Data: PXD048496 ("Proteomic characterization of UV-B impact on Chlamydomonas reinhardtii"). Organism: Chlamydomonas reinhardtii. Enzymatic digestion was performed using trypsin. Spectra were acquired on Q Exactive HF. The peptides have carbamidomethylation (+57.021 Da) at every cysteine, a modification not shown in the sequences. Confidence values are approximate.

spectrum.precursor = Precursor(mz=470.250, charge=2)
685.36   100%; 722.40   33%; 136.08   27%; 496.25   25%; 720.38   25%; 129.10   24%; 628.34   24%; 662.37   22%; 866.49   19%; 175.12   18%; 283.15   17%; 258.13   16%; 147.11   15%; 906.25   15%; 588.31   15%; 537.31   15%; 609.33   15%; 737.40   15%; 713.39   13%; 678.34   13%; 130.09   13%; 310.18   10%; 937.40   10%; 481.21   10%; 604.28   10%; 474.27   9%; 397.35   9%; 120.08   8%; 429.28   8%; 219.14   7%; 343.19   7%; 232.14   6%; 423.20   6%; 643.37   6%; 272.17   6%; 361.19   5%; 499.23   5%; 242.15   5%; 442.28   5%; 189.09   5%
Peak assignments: y1 +K 147.11, y2 +Y 310.18, y3 +W 496.25, y4 +I 609.33, y5 +Q 737.40, y1-18 129.10, y1-17 130.09, y5-17 720.38, imm Y 136.08
Best candidate: TTQIWYK, very high
PTMs: none | Chemical formula: C45H66N10O12 | Theoretical neutral mass: 938.4862 Da | Bond coverage: 5 of 6 | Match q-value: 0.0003 | Measured neutral mass: 938.485 Da | Order taken from the database: none